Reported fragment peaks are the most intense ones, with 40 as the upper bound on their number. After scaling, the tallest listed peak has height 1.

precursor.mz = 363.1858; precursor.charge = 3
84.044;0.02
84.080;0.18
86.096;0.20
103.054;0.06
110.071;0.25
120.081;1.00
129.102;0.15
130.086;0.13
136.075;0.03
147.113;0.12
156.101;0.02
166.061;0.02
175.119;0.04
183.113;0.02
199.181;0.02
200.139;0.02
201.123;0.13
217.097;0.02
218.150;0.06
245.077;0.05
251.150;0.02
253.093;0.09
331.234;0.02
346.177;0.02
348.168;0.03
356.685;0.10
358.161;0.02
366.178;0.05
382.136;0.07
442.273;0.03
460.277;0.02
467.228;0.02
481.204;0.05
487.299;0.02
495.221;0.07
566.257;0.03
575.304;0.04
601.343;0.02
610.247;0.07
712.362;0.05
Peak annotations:
147.11,y1 +K
218.15,y2 +A
331.23,y3 +L
460.28,y4 +E
575.30,y5 +D
712.36,y6 +H
356.69,y6²⁺
129.10,y1-H2O
130.09,y1-NH3
200.14,y2-H2O
201.12,y2-NH3
348.17,y6-NH3²⁺
245.08,int(DE)
251.15,int(IH)
253.09,int(HD)
358.16,int(DEL)
366.18,int(DIH)
382.14,int(HDE)
481.20,int(DIHD)
495.22,int(IHDE)
84.04,immonium E-H2O
84.08,immonium K-NH3
86.10,immonium L/I
110.07,immonium H
120.08,immonium F
Peptide call: FDIHDELAK
Certainty: 99%
Modifications: none | Monoisotopic mass: 1086.5346 Da | Mass error: +0.9 ppm | Intensity explained: 87% | Bonds covered: 6 of 8 | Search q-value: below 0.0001 | Protein's organism: Toxoplasma gondii | Measured neutral mass: 1086.536 Da | Residues whose order the peaks leave open: F1-I3

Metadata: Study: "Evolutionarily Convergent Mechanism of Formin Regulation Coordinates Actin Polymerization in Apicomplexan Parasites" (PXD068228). The specimen is from Toxoplasma gondii ME49. Experimental condition: strain: ME49; extract: in-gel tryptic digest. The protein sample was treated with trypsin for digestion. The spectra were recorded on Orbitrap Eclipse.